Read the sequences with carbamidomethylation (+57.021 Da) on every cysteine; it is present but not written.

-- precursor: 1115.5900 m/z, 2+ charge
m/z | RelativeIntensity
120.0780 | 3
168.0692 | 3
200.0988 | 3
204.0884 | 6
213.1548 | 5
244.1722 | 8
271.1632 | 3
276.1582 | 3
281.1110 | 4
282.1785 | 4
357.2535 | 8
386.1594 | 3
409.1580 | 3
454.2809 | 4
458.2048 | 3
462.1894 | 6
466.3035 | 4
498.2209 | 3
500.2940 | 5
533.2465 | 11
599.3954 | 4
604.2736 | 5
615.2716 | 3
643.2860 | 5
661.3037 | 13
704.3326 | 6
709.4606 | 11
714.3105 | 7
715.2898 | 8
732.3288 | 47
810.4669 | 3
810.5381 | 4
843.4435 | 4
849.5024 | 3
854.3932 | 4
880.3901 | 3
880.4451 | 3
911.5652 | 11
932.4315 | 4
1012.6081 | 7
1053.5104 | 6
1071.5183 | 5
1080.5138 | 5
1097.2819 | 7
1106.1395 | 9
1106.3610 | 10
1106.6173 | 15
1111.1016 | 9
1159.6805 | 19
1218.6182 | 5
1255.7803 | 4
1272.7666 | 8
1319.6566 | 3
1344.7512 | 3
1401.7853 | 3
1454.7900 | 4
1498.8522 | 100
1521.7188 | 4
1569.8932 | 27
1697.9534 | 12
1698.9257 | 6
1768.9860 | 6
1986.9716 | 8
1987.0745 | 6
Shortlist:
  GFADAAQAPELFTTTPALAIPK 0.99
Mods: none
Backbone bonds with an ion: 11 of 21
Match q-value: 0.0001
Observed mass: 2229.165 Da
Residues the ladder does not order: G1-A5, P16-A19, I20-K22
Fragment matches: 120.0780 (imm F) | 357.2535 (y3) | 462.1894 (b5) | 466.3035 (internal-PALAI) | 643.2860 (b7-H2O) | 661.3037 (b7) | 709.4606 (y7) | 714.3105 (b8-H2O) | 732.3288 (b8) | 911.5652 (y9) | 1012.6081 (y10) | 1053.5104 (b11-H2O) | 1071.5183 (b11) | 1159.6805 (y11) | 1272.7666 (y12) | 1401.7853 (y13) | 1498.8522 (y14) | 1521.7188 (b15) | 1569.8932 (y15) | 1697.9534 (y16) | 1768.9860 (y17)

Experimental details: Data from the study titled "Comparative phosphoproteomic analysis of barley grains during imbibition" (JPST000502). Conditions of this sample: organism: Hordeum vulgare; strain: Golden Promise; material: embryo; extract: phosphopeptide enrichment (HAMMOC, titania). The protease used was trypsin. Instrument: TripleTOF 5600.